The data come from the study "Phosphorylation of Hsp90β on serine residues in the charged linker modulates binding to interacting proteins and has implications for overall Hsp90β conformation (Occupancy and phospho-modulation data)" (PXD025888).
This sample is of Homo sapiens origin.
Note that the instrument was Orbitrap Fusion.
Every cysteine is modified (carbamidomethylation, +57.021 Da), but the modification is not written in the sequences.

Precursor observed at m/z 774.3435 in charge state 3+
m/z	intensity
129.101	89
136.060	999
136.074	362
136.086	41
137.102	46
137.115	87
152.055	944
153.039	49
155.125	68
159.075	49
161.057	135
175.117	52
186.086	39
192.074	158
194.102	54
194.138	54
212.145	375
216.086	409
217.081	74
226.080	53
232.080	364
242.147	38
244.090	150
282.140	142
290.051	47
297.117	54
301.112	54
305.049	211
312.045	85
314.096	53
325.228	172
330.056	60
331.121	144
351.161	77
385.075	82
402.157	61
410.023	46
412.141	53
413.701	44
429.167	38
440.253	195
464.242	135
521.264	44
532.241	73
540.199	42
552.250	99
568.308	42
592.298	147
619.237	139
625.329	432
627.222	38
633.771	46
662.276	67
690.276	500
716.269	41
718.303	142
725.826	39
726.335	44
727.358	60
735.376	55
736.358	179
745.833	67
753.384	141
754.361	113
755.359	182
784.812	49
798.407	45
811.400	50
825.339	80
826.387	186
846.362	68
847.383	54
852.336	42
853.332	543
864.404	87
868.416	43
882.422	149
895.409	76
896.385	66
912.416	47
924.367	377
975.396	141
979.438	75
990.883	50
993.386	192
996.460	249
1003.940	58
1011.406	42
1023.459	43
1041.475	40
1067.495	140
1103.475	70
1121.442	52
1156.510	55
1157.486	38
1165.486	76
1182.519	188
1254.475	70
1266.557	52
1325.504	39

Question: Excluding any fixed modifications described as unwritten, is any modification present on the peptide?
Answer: Yes, the peptide is modified: a heavy SILAC label on R1, phosphorylation on S3 and a heavy SILAC label on K21.

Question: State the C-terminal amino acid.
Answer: It is lysine (K).

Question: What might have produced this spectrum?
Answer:
- R[Label:13C(6)15N(4)]DS[Phospho]LGAYASQDANEQGQDLGK[Label:13C(6)15N(2)] (prob. 0.99)

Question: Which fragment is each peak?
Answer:
b7	853.332
b6	690.276
y6	625.329
b8	924.367
y2	212.145
Y immonium	136.074
y9	996.460
y4	440.253
b9-H2O	993.386
y11	1182.519
b8-H3PO4	826.387
b7-H3PO4	755.359
y7-NH3	736.358
y3	325.228
internal-QD	244.090
y8	882.422
b6-H3PO4	592.298
internal-SQD	331.121
b2	282.140
y7	753.384
y10	1067.495
b5	619.237
b4-H3PO4	464.242
y8-H2O	864.404
y1-H2O	137.115
a7	825.339
b3-H3PO4	351.161
y11-NH3	1165.486
y9-NH3	979.438
b11	1254.475
y1	155.125
a6	662.276
a8	896.385
internal-ASQD	402.157
y7-H2O	735.376
b11-H3PO4	1156.510
b5-H2O 2+	301.112
y2-H2O	194.138
b10-H2O	1121.442
b14 2+	784.812
internal-AS	159.075
b5-H3PO4	521.264
y14-H2O 2+ iso1	726.335
b8-H3PO4 2+	413.701
y5	568.308
b9	1011.406
b10-H3PO4	1041.475
y14-H2O 2+	725.826
internal-AN	186.086
b12	1325.504
internal-QDAN	429.167
internal-LGA	242.147

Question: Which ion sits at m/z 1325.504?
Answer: You are looking at b12 at m/z 1325.504, which corresponds to the first 12 residues (RDSLGAYASQDA), charge 1+.

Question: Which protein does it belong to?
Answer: 182 kDa tankyrase-1-binding protein (TNKS1BP1, Q9C0C2), residues 891 to 911.

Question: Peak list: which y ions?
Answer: y1, y2, y3, y4, y5, y6, y7, y8, y9, y10 and y11.

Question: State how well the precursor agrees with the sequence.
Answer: We calculate m/z 774.3435, so the error is 0.0 ppm.